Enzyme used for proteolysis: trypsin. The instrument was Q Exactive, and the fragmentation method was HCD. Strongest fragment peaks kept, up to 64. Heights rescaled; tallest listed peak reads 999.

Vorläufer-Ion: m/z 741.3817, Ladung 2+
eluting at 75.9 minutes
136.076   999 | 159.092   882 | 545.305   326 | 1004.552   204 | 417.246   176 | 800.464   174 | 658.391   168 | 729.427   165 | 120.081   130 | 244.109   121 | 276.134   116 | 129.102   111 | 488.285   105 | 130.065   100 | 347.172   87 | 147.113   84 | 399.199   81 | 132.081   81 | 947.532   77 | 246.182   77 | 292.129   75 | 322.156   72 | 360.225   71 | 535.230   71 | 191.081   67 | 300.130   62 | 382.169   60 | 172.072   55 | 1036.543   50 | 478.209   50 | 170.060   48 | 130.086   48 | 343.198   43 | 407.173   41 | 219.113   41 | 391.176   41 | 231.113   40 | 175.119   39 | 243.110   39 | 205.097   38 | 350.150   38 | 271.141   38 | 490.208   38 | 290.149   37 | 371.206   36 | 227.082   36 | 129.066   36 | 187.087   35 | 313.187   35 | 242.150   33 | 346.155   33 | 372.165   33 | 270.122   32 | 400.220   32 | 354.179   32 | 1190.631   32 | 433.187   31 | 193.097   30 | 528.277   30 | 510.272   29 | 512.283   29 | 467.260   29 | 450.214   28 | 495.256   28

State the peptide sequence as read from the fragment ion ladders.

The precursor ion at m/z 741.3817 carries charge 2+, so its neutral mass is 1480.749 Da.

y series, reading in from the C-terminus, initial value water plus a proton (19.018):
y1 147.113: +128.095 = K
y2 246.182: +99.069 = V
y3 360.225: +114.043 = N
y4 417.246: +57.021 = G
y5 488.285: +71.039 = A
y6 545.305: +57.020 = G
y7 658.391: +113.086 = L/I
y8 729.427: +71.036 = A
y9 800.464: +71.037 = A
y10 947.532: +147.068 = F
y11 1004.552: +57.020 = G
y12 1190.631: +186.079 = W
Last y ion to MH+: 291.13 = perhaps Q + Y (order unknown)

With a proton (1.007) as the starting point, the b ladder from the N-terminus reads:
b? 129.066: +128.059 = perhaps Q, or A + G (order unknown)
b? 292.129: +163.063 = Y
b? 478.209: +186.080 = W
b? 535.230: +57.021 = G

So far the sequence reads {128.059}YWGFAALGAGNVK, with masses in place of the unread parts. Leu and Ile weigh the same, so both are written L.

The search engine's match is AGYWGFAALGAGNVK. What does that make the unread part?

Gap 128.059 -> AG (128.059)
Whole peptide: calculated 1480.746 Da, measured 1480.749.

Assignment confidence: 99%
Interpreted peaks: immonium F 120.081, b2 129.066, y1-18 129.102, y1-17 130.086, immonium Y 136.076, y1 147.113, immonium W 159.092, int. GN 172.072, int. GF 205.097, int. FA 219.113, int. ALG 242.150, int. AGN 243.110, int. WG 244.109, y2 246.182, int. GNV 271.141, int. GFA 276.134, int. FAA 290.149, b3 292.129, int. GAGN 300.130, int. AALG 313.187, int. YW-28 322.156, y3-17 343.198, int. GFAA 347.172, int. YW 350.150, y3 360.225, int. WGF 391.176, y4-17 400.220, int. GYW 407.173, y4 417.246, a4 450.214, b4 478.209, y5 488.285, y6-17 528.277, b5 535.230, y6 545.305, y7 658.391, y8 729.427, y9 800.464, y10 947.532, y11 1004.552, y12 1190.631